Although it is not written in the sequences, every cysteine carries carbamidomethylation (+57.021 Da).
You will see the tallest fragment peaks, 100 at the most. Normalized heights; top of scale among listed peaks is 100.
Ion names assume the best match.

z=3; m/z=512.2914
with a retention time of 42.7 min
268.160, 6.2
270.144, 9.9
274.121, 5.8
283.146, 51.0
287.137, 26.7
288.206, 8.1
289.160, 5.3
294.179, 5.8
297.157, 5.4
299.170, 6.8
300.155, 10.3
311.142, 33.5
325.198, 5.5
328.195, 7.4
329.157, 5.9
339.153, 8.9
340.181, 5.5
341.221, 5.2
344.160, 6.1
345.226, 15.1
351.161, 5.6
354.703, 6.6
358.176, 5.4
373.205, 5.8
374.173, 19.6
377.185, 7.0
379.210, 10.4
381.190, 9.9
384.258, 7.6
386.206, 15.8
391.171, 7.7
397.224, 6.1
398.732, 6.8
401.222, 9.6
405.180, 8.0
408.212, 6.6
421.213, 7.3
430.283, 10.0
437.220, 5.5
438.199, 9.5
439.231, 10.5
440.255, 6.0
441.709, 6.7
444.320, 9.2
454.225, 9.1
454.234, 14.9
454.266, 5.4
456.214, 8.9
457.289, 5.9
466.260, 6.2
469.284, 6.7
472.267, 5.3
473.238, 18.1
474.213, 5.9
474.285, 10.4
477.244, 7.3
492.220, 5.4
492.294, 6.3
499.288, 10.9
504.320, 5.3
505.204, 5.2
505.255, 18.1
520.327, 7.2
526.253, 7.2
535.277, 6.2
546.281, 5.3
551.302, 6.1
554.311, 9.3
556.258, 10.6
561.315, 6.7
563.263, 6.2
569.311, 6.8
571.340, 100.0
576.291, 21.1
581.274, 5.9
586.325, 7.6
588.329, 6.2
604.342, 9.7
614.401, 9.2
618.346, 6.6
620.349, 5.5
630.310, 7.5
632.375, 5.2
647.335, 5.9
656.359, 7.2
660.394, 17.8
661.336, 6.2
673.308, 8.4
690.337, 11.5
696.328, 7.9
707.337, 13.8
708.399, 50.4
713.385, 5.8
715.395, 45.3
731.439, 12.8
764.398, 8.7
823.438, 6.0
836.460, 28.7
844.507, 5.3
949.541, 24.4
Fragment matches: 288.206 (y2); 474.285 (y3); 571.340 (y4); 708.399 (y5); 354.703 (y5++); 836.460 (y6); 949.541 (y7); 586.325 (b6); 554.311 (y4-NH3); 270.144 (b3-H2O); 287.137 (internal SAQ); 341.221 (internal QVL); 374.173 (internal SSAQ); 379.210 (internal LQH); 386.206 (internal SAQV); 397.224 (internal PWL); 469.284 (internal QVLQ)
Assignment: ISSAQVLQHPWLR
ID confidence: very strong, 99%
Elemental formula: C70H111N21O18
Mass error: +7.0 ppm
Bonds covered: 6 of 12
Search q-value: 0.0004
Residues whose order the peaks leave open: I1-V6, L12-R13

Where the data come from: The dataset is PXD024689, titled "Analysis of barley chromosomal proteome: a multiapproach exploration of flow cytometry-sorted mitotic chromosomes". The sample under study is from Hordeum vulgare. Sample conditions: strain: Morex. For digestion, trypsin was used. Run on maXis.